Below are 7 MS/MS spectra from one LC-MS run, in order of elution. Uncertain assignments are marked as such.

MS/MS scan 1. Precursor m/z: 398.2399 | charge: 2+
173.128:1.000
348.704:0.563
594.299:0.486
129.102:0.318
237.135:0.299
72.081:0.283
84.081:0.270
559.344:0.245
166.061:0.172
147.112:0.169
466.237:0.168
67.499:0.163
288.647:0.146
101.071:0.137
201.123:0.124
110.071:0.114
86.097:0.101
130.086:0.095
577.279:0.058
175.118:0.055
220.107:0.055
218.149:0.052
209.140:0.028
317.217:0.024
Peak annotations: {"y1": 147.11, "y2": 218.15, "y3": 317.22, "y5": 559.34, "y6²⁺": 348.70, "b2": 237.14, "y1-H2O": 129.10, "y1-NH3": 130.09, "y2-NH3": 201.12, "a2": 209.14, "imm V": 72.08, "imm K-NH3": 84.08, "imm L/I": 86.10, "imm H": 110.07}
Top candidate: VHIEVAK 0.99
Intensity explained: 52%
From protein: 4-hydroxy-3-methylbut-2-enyl diphosphate reductase (ispH, Q88Q89)
Organism: Pseudomonas putida
Residues the ladder does not order: I3-E4

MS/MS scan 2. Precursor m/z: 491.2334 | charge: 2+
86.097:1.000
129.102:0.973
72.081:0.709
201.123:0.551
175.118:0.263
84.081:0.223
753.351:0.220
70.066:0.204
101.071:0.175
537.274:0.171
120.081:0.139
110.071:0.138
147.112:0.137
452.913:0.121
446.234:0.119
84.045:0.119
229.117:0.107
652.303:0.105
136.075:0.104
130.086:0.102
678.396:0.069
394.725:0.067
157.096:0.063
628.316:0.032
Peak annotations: {"y1": 175.12, "y5": 537.27, "y6": 652.30, "y7": 753.35, "b2": 229.12, "a2": 201.12, "imm L/I": 86.10, "imm Y": 136.08}
Top candidate: DLTDYAAGR 0.98
Intensity explained: 43%
From protein: Uncharacterized protein (PP_1961, Q88LH1)
Organism: Pseudomonas putida
Residues the ladder does not order: D1-L2, Y5-G8

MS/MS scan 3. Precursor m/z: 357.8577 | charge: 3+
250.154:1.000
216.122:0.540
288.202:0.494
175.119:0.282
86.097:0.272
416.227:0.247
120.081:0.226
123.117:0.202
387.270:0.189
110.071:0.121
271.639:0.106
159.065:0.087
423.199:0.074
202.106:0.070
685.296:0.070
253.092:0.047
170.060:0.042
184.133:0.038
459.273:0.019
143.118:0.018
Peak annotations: {"y1": 175.12, "y2": 288.20, "y3": 387.27, "b4": 423.20, "b6": 685.30, "a2": 143.12, "int(HD)": 253.09, "imm L/I": 86.10, "imm H": 110.07, "imm F": 120.08}
Top candidate: GLHDFDVLR 0.65; alternatively GIHDFDVLR 0.30
Mass alone cannot separate the I and L versions.

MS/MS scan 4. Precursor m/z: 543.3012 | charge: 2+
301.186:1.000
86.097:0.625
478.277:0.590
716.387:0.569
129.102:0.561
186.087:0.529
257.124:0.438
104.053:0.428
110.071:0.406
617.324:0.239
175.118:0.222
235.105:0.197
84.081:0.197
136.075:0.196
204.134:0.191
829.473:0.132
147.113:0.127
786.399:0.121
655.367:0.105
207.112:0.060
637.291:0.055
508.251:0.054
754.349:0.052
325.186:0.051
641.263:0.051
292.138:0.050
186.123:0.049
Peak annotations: {"y1": 175.12, "y5": 617.32, "y6": 716.39, "y7": 829.47, "b2": 186.09, "b3": 257.12, "imm L/I": 86.10}
Top candidate: ANALVEEALR 0.85; alternatively ANAIVEEALR 0.15
Mass alone cannot separate the I and L versions.
Intensity explained: 38%
From protein: Sugar fermentation stimulation protein homolog (sfsA, Q88DX7)
Organism: Pseudomonas putida
Residues the ladder does not order: A1-N2, E6-L9

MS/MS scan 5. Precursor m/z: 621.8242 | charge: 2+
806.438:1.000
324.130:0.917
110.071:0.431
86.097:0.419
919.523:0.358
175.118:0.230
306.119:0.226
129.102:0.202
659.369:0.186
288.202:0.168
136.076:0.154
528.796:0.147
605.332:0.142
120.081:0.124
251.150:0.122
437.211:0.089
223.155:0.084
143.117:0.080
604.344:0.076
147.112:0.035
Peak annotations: {"y1": 175.12, "y2": 288.20, "y5": 659.37, "y6": 806.44, "y7": 919.52, "y8²⁺": 528.80, "b3": 324.13, "b4": 437.21, "b3-H2O": 306.12, "int(HI-CO)": 223.16, "int(HI)": 251.15, "imm L/I": 86.10, "imm H": 110.07, "imm F": 120.08}
Top candidate: ADHIFIEELR 0.99
Intensity explained: 87%
From protein: GMP synthase [glutamine-hydrolyzing] (guaA, Q88P21)
Organism: Pseudomonas putida
Residues the ladder does not order: A1-D2, I6-E8

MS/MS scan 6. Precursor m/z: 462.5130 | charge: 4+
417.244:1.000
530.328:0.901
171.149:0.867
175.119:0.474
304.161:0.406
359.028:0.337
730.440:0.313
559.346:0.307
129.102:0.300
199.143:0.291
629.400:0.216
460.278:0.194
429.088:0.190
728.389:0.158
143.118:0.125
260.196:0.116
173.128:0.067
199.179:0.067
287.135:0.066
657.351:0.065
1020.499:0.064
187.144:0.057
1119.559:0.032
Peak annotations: {"y1": 175.12, "y2": 304.16, "y3": 417.24, "y4": 530.33, "y5": 629.40, "y6": 730.44, "b2": 199.14, "y2-NH3": 287.14, "a2": 171.15}
Top candidate: VVSDKMDKTITVLIER 0.90
Intensity explained: 69%
From protein: Small ribosomal subunit protein uS17 (rpsQ, Q88QM6)
Organism: Pseudomonas putida
Residues the ladder does not order: S3-I10

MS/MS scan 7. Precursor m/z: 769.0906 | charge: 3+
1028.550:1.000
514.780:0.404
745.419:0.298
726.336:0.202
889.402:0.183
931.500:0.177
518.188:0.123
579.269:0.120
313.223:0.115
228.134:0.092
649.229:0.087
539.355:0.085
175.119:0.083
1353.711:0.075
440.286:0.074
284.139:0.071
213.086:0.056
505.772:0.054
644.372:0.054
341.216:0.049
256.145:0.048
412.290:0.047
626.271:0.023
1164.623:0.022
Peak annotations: {"y1": 175.12, "y5": 644.37, "y6": 745.42, "y7": 931.50, "y8": 1028.55, "y8²⁺": 514.78, "y11": 1353.71, "b3": 228.13, "b4": 341.22, "b5": 440.29, "b6": 539.36, "b12": 1164.62, "y8-H2O²⁺": 505.77, "a4": 313.22, "a5": 412.29, "int(PD)": 213.09, "int(PW-CO)": 256.15, "int(PW)": 284.14}
Top candidate: GLGIVVIADNPDLPWTQEVLR 0.99
Intensity explained: 79%
From protein: N(4)-bis(aminopropyl)spermidine synthase C-terminal domain-containing protein (PP_5395, Q88BY9)
Organism: Pseudomonas putida
Residues the ladder does not order: G1-G3, I7-N10, P11-D12, Q17-L20

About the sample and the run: Organism of origin: Pseudomonas putida KT2440. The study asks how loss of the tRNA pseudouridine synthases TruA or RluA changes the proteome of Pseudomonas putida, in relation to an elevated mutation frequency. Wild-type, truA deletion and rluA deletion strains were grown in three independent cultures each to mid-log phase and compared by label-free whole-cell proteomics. Conditions of this sample: strain: PaW85 (KT2440 isogenic); material: whole cells; genotype: wild type; medium: M9 glucose + casamino acids; time: mid-log phase. Enzyme: trypsin. Note that the instrument was LTQ Orbitrap XL.